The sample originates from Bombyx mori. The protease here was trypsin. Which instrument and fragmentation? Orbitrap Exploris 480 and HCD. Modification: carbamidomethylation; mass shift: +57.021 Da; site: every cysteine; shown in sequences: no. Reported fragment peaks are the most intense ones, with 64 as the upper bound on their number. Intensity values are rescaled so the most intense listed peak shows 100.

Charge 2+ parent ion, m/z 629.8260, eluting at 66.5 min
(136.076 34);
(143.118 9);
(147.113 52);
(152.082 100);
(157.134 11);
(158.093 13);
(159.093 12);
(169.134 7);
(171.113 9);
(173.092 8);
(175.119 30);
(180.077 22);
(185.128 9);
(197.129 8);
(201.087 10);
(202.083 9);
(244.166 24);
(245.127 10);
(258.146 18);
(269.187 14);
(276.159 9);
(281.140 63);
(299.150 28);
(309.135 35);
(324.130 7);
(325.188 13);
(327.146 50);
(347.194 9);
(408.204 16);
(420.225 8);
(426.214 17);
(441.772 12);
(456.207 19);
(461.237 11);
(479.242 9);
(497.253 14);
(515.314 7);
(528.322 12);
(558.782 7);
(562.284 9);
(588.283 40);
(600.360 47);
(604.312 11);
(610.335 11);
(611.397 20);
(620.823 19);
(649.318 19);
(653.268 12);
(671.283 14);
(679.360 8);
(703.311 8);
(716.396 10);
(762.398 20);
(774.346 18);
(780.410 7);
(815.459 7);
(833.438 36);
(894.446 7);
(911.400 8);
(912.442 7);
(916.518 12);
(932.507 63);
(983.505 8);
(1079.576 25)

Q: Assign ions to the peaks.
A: 147.113 [y1 +K], 276.159 [y2 +E], 347.194 [y3 +A], 461.237 [y4 +N], 562.284 [y5 +T], 649.318 [y6 +S], 762.398 [y7 +L], 833.438 [y8 +A], 932.507 [y9 +V], 1079.576 [y10 +F], 180.077 [b1 +(+42.01)-H], 327.146 [b2 +F], 426.214 [b3 +V], 497.253 [b4 +A], 610.335 [b5 +L], 983.505 [b9], 258.146 [y2-H2O], 309.135 [b2-H2O], 408.204 [b3-H2O], 479.242 [b4-H2O], 679.360 [b6-H2O], 780.410 [b7-H2O], 894.446 [b8-H2O], 152.082 [a1], 299.150 [a2], 620.823 [precursor-H2O^2], 143.118 [internal-VA-CO], 157.134 [internal-AL-CO], 171.113 [internal-VA], 173.092 [internal-AE-CO], 185.128 [internal-AL], 201.087 [internal-AE]

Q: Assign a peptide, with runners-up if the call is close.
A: (+42.01)-HFVALSTNAEK [highly likely]

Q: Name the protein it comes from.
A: Glucose-6-phosphate isomerase (778462, Q2F5I6), residues 245 to 255.

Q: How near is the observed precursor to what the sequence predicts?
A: Computed m/z 629.8250, giving +1.7 ppm error.